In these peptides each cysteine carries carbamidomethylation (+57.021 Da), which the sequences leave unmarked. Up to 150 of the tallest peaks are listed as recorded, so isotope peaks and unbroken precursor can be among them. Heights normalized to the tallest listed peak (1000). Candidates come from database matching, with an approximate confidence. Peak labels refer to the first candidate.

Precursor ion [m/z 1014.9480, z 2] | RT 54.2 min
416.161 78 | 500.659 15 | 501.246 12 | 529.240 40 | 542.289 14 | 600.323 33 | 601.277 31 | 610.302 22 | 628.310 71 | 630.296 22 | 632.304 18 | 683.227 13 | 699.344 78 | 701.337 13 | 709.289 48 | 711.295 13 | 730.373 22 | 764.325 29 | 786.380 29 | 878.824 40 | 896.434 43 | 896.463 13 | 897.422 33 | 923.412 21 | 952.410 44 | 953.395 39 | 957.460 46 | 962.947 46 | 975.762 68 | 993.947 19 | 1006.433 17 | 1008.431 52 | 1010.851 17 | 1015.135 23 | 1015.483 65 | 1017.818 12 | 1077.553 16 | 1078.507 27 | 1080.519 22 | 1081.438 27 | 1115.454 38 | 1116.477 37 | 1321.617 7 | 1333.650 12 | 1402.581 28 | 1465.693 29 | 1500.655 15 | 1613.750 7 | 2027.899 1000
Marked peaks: 416.16 is b4+, 501.25 is a5+, 529.24 is b5+, 610.30 is b6-H2O+, 628.31 is b6+, 699.34 is b7+, 709.29 is y6+, 786.38 is b8+, 896.43 is b9-H2O+, 897.42 is b9-NH3+, 952.41 is y8+, 1006.43 is parent-NH3++, 1115.45 is y9+, 1500.66 is y13+, 1613.75 is y14+
Interpretation: SPCALVASQYGWSGNM(ox)ER (prob. 0.90)
Modifications: oxidation on M16
Mass error: -0.7 ppm
Bond coverage: 8 of 17
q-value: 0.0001

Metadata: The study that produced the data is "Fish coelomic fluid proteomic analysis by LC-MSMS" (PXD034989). Digestion enzyme: trypsin. Recorded on timsTOF Pro.